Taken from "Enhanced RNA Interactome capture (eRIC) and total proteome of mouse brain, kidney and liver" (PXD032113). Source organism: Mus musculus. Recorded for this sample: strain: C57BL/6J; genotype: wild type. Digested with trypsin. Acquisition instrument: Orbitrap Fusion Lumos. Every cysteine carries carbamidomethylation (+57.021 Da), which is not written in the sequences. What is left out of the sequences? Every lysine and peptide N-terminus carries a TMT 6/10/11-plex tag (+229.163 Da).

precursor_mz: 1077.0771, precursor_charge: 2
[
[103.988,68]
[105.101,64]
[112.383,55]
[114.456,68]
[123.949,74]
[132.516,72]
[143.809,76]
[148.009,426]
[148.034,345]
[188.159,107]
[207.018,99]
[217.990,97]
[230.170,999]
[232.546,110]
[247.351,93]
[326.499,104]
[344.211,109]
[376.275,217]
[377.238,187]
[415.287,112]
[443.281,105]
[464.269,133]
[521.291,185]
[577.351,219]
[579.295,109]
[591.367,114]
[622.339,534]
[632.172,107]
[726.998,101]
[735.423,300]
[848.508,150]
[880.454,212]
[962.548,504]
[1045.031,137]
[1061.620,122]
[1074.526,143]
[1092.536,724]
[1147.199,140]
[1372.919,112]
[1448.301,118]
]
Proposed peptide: FSGTILNVPDTSDNSK (confidence 99%)
PTMs: only the fixed ones
Elemental formula: C88[13C]8H155N21[15N]2O32
Monoisotopic mass: 2152.1418 Da
Share of listed intensity explained: 60%
From protein: Serine/threonine-protein kinase MRCK beta (Cdc42bpb, Q7TT50)
Observed mass: 2152.140 Da
Interpreted peaks:
[
[103.988,68] (?)
[105.101,64] (?)
[112.383,55] (?)
[114.456,68] (?)
[123.949,74] (?)
[132.516,72] (?)
[143.809,76] (?)
[148.009,426] (?)
[148.034,345] (?)
[188.159,107] (?)
[207.018,99] (?)
[217.990,97] (?)
[230.170,999] (whole tag)
[232.546,110] (?)
[247.351,93] (?)
[326.499,104] (?)
[344.211,109] (?)
[376.275,217] (y1)
[377.238,187] (b1)
[415.287,112] (?)
[443.281,105] (?)
[464.269,133] (b2)
[521.291,185] (b3)
[577.351,219] (y3)
[579.295,109] (?)
[591.367,114] (?)
[622.339,534] (b4)
[632.172,107] (?)
[726.998,101] (?)
[735.423,300] (b5)
[848.508,150] (b6)
[880.454,212] (y6)
[962.548,504] (b7)
[1045.031,137] (?)
[1061.620,122] (b8)
[1074.526,143] (y8-H2O)
[1092.536,724] (y8)
[1147.199,140] (?)
[1372.919,112] (?)
[1448.301,118] (?)
]